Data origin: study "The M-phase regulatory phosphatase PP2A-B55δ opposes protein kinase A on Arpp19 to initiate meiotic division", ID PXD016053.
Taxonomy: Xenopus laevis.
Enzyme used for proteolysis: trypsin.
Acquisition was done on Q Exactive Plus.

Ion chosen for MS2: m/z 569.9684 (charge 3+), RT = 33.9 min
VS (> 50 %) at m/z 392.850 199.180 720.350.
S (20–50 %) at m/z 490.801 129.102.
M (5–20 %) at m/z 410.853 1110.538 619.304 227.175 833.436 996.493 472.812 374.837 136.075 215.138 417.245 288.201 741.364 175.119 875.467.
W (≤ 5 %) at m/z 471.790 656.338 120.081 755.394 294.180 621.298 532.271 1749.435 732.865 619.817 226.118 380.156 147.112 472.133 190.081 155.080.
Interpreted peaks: 136.075 = Imm-Y, 175.119 = y1, 199.180 = a2, 215.138 = int. IT, 227.175 = b2, 288.201 = y2, 417.245 = y3, 532.271 = y4, 619.304 = y5, 619.817 = y10(2+), 720.350 = y6, 741.364 = y13(2+), 833.436 = y7, 875.467 = b8, 996.493 = y8, 1110.538 = y9
Candidates: {"ILAGDKNYITSDELR": "very high, 99%"}
Modifications: none
Chemical formula: C74H122N20O26
Calculated monoisotopic mass: 1706.8839 Da
Mass error: -0.3 ppm
Matched intensity: 50%
Residues whose order the peaks leave open: A3-D5